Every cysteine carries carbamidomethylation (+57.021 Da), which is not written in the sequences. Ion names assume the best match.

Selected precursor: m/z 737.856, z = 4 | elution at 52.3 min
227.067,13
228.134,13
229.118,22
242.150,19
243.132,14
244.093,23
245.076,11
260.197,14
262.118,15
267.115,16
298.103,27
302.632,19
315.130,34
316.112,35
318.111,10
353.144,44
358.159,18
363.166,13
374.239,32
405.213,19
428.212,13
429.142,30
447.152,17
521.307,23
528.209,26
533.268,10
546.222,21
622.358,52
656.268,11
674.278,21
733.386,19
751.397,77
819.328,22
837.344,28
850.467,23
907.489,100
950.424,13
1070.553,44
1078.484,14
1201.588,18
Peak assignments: 260.20 is y2 | 374.24 is y3 | 521.31 is y4 | 622.36 is y5 | 751.40 is y6 | 850.47 is y7 | 907.49 is y8 | 1070.55 is y9 | 1201.59 is y10 | 245.08 is b2 | 316.11 is b3 | 447.15 is b4 | 546.22 is b5 | 674.28 is b6 | 837.34 is b7 | 950.42 is b8 | 1078.48 is b9 | 733.39 is y6-H2O | 227.07 is b2-H2O | 298.10 is b3-H2O | 429.14 is b4-H2O | 528.21 is b5-H2O | 656.27 is b6-H2O | 819.33 is b7-H2O | 228.13 is internal-VQ | 229.12 is internal-DL | 242.15 is internal-LQ | 243.13 is internal-LE | 244.09 is internal-QD | 262.12 is internal-FN | 315.13 is internal-AQD | 318.11 is internal-DAM | 358.16 is internal-DLE | 363.17 is internal-TFN | 405.21 is internal-QYL | 428.21 is internal-IAQD | 533.27 is internal-QYLQ
Hits:
- EDAMVQYLQIAQDLEMYGVETFNIK (confidence 99%)
Modified residues: none; Matched intensity: 92%; Cleavages seen: 17 of 24; Neutral mass: 2947.395 Da

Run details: Sample organism: Echinococcus multilocularis. Recorded for this sample: material: metacestode vesicle tissue; method: nanoLC C18, Q Exactive, data-dependent label-free. Proteolysis: trypsin. The data were collected using HCD fragmentation.